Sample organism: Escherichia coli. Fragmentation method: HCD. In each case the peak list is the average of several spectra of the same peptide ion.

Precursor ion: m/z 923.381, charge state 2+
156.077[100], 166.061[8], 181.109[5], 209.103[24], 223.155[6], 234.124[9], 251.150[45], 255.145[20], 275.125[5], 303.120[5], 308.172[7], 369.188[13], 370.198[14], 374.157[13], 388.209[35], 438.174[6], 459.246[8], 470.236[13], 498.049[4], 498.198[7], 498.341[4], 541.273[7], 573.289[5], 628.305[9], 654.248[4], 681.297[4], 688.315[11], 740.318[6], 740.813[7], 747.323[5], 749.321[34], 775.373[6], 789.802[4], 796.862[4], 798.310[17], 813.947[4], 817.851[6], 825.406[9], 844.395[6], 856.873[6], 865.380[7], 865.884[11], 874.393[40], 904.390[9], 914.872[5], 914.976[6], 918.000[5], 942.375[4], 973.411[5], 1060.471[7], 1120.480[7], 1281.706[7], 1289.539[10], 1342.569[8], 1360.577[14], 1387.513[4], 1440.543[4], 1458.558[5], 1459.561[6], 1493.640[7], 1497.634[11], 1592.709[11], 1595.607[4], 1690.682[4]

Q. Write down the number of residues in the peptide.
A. Its length is 16 residues.

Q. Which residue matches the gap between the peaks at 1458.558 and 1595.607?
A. Difference 137.049, in line with histidine (H) (residue mass 137.059).

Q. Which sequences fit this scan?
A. {"LHHANDTDS[Phospho]FSATNVH": 0.99}

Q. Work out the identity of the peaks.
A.
mz,ion
156.08,y1 +H
255.15,y2 +V
369.19,y3 +N
470.24,y4 +T
541.27,y5 +A
628.31,y6 +S
775.37,y7 +F
942.38,y8 +S[Phospho]
1387.51,y12
1458.56,y13 +A
1595.61,y14 +H
798.31,y14++
251.15,b2 +LH
388.21,b3 +H
459.25,b4 +A
573.29,b5 +N
688.32,b6 +D
904.39,b8 +TD
1690.68,b15
844.40,y8-H3PO4
1060.47,y10-H3PO4
1289.54,y12-H3PO4
1360.58,y13-H3PO4
1440.54,y13-H2O
1497.63,y14-H3PO4
749.32,y14-H3PO4++
789.80,y14-NH3++
817.85,y15-H3PO4++
370.20,b3-H2O
973.41,b9-H3PO4
1120.48,b10-H3PO4
1459.56,b13-H2O
1493.64,b14-H3PO4
747.32,b14-H3PO4++
1592.71,b15-H3PO4
796.86,b15-H3PO4++
223.16,a2
874.39,parent-H3PO4++
914.87,parent-NH3++
181.11,int. HA-CO
209.10,int. HA
275.13,int. HH
438.17,int. HAND

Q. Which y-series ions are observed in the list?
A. y1, y2, y3, y4, y5, y6, y7, y8, y12, y13 and y14.

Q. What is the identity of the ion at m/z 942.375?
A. For m/z 942.375, the assignment is y8: the last 8 residues (SFSATNVH), charge 1+.

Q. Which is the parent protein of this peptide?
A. Mlc titration factor A (mtfA, P76346), residues 250 to 265.